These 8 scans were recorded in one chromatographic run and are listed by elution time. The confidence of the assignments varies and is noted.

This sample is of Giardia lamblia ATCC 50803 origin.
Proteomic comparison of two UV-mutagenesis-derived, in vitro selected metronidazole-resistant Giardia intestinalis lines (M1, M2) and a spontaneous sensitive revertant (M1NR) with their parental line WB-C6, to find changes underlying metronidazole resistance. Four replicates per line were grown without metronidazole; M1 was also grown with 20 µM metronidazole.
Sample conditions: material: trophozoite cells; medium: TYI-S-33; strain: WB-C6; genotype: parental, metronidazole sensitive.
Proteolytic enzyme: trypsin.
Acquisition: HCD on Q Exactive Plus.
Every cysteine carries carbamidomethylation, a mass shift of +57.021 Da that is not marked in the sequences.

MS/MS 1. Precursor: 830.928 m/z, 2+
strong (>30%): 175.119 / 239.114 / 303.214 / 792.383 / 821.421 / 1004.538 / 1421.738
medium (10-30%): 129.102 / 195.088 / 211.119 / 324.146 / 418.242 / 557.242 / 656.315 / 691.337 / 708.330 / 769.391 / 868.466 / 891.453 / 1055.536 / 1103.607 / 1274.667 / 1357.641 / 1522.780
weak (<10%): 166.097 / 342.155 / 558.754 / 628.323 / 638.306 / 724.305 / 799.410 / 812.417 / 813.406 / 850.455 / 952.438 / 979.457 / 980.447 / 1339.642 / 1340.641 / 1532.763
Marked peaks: {"175.119": "y1", "303.214": "y2", "418.242": "y3", "691.337": "y6", "792.383": "y7", "891.453": "y8", "1004.538": "y9", "1103.607": "y10", "1274.667": "y12", "1421.738": "y13", "1522.780": "y14", "239.114": "b2", "557.242": "b5", "656.315": "b6", "769.391": "b7", "868.466": "b8", "1357.641": "b13", "638.306": "b6-H2O", "850.455": "b8-H2O", "211.119": "a2", "628.323": "a6", "821.421": "prec-H2O++"}
Candidate: HTFGNVLVTGTDDKR isolated at M+1
Match confidence: 0.99
Mods: none
Calculated monoisotopic mass: 1658.8376 Da
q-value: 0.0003
Neutral mass: 1659.841 Da (M+1 peak)

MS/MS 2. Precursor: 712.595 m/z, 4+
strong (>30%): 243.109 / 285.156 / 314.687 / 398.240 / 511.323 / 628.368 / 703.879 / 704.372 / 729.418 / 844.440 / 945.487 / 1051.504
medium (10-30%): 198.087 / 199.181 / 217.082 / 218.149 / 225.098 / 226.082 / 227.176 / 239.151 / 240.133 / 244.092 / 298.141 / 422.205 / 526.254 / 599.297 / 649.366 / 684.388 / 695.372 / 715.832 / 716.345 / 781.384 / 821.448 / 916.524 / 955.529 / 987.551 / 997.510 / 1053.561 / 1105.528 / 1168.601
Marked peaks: {"218.149": "y2", "628.368": "y6", "314.687": "y6++", "729.418": "y7", "844.440": "y8", "945.487": "y9", "1105.528": "y10", "243.109": "b2", "225.098": "b2-H2O", "226.082": "b2-NH3", "422.205": "b4-NH3", "781.384": "b14-NH3++", "298.141": "internal PAE"}
Candidate: QNPVTEVDKEHSTIYCTDTPAEIAK isolated at M+1
Match confidence: 0.90
Mods: only the fixed ones
Calculated monoisotopic mass: 2845.3440 Da
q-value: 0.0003
Neutral mass: 2846.351 Da (M+1 peak)

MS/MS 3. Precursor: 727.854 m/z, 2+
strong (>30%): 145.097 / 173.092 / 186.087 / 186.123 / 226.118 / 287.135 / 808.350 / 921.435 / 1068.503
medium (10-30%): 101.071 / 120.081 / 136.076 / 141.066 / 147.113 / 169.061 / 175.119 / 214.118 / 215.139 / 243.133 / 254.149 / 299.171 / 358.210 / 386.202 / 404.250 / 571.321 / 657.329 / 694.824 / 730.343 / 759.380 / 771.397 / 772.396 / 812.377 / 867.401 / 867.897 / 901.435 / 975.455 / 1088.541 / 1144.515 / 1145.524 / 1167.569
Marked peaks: {"147.113": "y1", "404.250": "y4", "808.350": "y7", "921.435": "y8", "1068.503": "y9", "1167.569": "y10", "173.092": "b2", "287.135": "b3", "386.202": "b4", "145.097": "a2", "358.210": "a4", "120.081": "immonium F"}
Candidate: TANVFLCEDGSIK isolated at M+1
Match confidence: 0.99
Mods: only the fixed ones
Calculated monoisotopic mass: 1452.6919 Da
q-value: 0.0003
Neutral mass: 1453.693 Da (M+1 peak)

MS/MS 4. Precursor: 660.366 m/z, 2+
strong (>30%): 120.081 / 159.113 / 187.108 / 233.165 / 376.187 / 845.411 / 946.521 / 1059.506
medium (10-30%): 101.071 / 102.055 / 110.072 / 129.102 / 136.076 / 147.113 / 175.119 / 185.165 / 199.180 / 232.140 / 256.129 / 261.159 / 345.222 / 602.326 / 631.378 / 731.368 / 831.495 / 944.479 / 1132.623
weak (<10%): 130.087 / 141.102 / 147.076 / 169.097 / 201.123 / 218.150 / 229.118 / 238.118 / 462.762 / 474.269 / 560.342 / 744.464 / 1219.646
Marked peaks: {"147.113": "y1", "218.150": "y2", "560.342": "y5", "631.378": "y6", "744.464": "y7", "831.495": "y8", "946.521": "y9", "1132.623": "y11", "1219.646": "y12", "187.108": "b2", "129.102": "y1-H2O", "130.087": "y1-NH3", "201.123": "y2-NH3", "169.097": "b2-H2O", "256.129": "b3-H2O", "159.113": "a2", "101.071": "immonium Q"}
Candidate: VSSVDSLATQLAK isolated at M+1
Match confidence: 0.99
Mods: none
Calculated monoisotopic mass: 1317.7140 Da
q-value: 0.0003
Neutral mass: 1318.717 Da (M+1 peak)

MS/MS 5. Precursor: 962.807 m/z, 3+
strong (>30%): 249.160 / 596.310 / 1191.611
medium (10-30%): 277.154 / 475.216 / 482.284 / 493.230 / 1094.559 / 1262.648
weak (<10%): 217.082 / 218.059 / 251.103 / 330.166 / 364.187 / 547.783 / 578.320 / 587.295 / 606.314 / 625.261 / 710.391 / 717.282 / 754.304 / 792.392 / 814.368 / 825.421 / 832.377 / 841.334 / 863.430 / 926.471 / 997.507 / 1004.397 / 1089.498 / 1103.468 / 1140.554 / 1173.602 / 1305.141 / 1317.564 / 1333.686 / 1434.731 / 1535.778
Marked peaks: {"482.284": "y4", "710.391": "y6", "825.421": "y7", "926.471": "y8", "997.507": "y9", "1094.559": "y10", "547.783": "y10++", "1191.611": "y11", "596.310": "y11++", "1262.648": "y12", "1333.686": "y13", "1434.731": "y14", "1535.778": "y15", "1140.554": "y22++", "1305.141": "y25++", "277.154": "b2", "364.187": "b3", "493.230": "b4", "606.314": "b5", "792.392": "b6", "863.430": "b7", "1173.602": "y11-H2O", "475.216": "b4-H2O", "249.160": "a2", "578.320": "a5", "217.082": "internal SE", "330.166": "internal ISE"}
Candidate: YISEIWASQSGQTTAAPPATDIDGLHR isolated at M+1
Match confidence: 0.95
Mods: none
Calculated monoisotopic mass: 2884.3992 Da
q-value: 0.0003
Neutral mass: 2885.399 Da (M+1 peak)

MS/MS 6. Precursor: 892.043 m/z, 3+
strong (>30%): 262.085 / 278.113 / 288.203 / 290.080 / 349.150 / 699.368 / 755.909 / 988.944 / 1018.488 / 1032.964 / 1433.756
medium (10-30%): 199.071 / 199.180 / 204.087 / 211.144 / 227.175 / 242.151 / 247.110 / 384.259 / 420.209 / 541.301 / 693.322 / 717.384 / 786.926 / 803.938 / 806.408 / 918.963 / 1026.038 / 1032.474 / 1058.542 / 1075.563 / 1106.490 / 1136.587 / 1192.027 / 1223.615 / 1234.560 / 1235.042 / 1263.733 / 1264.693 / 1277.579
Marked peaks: {"420.209": "y4", "693.322": "y6", "806.408": "y7", "1018.488": "y9", "1277.579": "y11", "988.944": "y18++", "1192.027": "y22++", "290.080": "b2", "262.085": "a2"}
Candidate: CEN(deam)GFSPFGSSSHCVPDICITGDK isolated at M+2
Match confidence: 0.90
Mods: deamidation on N3
Calculated monoisotopic mass: 2671.0989 Da
Neutral mass: 2673.107 Da (M+2 peak)

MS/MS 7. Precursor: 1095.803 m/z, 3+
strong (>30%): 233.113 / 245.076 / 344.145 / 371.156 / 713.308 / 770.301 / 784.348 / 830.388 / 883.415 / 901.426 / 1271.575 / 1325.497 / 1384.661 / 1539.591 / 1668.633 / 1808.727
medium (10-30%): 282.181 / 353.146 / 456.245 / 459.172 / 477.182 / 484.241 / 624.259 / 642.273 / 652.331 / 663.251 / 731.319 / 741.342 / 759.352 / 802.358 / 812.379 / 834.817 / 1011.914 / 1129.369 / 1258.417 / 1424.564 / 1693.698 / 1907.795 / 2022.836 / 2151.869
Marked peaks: {"233.113": "y2", "477.182": "y4", "759.352": "b8", "830.388": "b9", "901.426": "b10", "1271.575": "b14", "1384.661": "b15", "344.145": "y3-H2O", "459.172": "y4-H2O", "282.181": "b3-H2O", "741.342": "b8-H2O", "812.379": "b9-H2O", "883.415": "b10-H2O", "371.156": "internal PASD", "484.241": "internal PASDL"}
Candidate: VSLGDDTAAAPASDLPALEECHDEEDVDEVD isolated at M+1
Match confidence: 0.60
Neutral mass: 3284.387 Da (M+1 peak)

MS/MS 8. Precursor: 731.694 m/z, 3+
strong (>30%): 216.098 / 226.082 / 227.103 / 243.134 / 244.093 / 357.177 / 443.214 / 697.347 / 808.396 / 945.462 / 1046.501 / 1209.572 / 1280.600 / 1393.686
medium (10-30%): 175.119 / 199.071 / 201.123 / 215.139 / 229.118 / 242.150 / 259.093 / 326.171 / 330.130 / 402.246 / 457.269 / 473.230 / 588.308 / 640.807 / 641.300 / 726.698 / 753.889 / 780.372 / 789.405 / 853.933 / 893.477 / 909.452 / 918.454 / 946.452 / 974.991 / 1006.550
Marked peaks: {"175.119": "y1", "402.246": "y3", "588.308": "y5", "808.396": "y7", "945.462": "y8", "473.230": "y8++", "1046.501": "y9", "1209.572": "y10", "1280.600": "y11", "640.807": "y11++", "1393.686": "y12", "697.347": "y12++", "753.889": "y13++", "789.405": "y14++", "853.933": "y15++", "918.454": "y16++", "974.991": "y17++", "244.093": "b2", "357.177": "b3", "909.452": "y16-H2O++", "226.082": "b2-H2O", "216.098": "a2", "215.139": "internal EL-CO", "243.134": "internal EL", "259.093": "internal EE", "330.130": "internal EEA", "443.214": "internal LEEA"}
Candidate: NELEEAILAYTHGYADNLR isolated at M+1
Match confidence: 0.99
Mods: none
Calculated monoisotopic mass: 2191.0546 Da
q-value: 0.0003
Neutral mass: 2192.060 Da (M+1 peak)